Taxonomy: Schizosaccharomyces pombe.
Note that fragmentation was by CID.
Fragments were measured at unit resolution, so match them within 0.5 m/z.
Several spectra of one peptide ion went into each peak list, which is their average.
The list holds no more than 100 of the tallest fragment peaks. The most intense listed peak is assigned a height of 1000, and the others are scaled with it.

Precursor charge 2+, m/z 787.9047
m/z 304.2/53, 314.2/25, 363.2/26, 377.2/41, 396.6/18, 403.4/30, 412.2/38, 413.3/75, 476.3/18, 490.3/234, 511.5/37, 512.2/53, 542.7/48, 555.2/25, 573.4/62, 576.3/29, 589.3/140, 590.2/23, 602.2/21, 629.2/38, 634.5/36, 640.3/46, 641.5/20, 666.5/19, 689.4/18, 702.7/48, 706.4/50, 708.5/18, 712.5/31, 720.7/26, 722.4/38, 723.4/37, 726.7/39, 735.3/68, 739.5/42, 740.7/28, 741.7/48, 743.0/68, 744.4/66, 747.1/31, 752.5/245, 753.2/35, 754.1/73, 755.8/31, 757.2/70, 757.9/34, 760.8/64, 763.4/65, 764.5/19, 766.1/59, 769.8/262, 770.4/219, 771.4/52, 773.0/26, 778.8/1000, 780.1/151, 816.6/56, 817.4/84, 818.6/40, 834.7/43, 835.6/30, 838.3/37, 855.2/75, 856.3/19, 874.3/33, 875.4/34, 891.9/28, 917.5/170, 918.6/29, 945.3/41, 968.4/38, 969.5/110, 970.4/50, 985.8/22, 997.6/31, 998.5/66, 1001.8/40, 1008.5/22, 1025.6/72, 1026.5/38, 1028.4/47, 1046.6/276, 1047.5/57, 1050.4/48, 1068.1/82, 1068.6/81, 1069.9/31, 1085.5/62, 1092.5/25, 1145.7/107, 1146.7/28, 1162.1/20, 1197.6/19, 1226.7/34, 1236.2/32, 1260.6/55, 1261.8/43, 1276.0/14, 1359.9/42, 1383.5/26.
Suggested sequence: QSVDVETNIVSVER [very high]
Mods: none
Elemental formula: C65H111N19O26
Calculated mass: 1573.7948 Da
Backbone bonds with an ion: 8 of 13
Protein match: ATP-binding cassette transporter abc2 (abc2, Q10185)
Position in protein: 1196-1209
Order not shown by the fragments: Q1-V3, T7-I9, E13-R14
Peak identities: y2 +ER 304.2 | y3 +V 403.4 | y4 +S 490.3 | y5 +V 589.3 | y8 +TNI 917.5 | y9 +E 1046.6 | y10 +V 1145.7 | y11 +D 1260.6 | b10 1085.5 | b4-18 412.2 | b5-17 512.2 | b6-18 640.3 | b9-18 968.4 | b9-17 969.5 | b10-17 1068.6 | precursor-18^2+ 778.8 | y5 iso1 590.2 | y8 iso1 918.6 | b9-17 iso1 970.4 | y9 iso1 1047.5 | y10 iso1 1146.7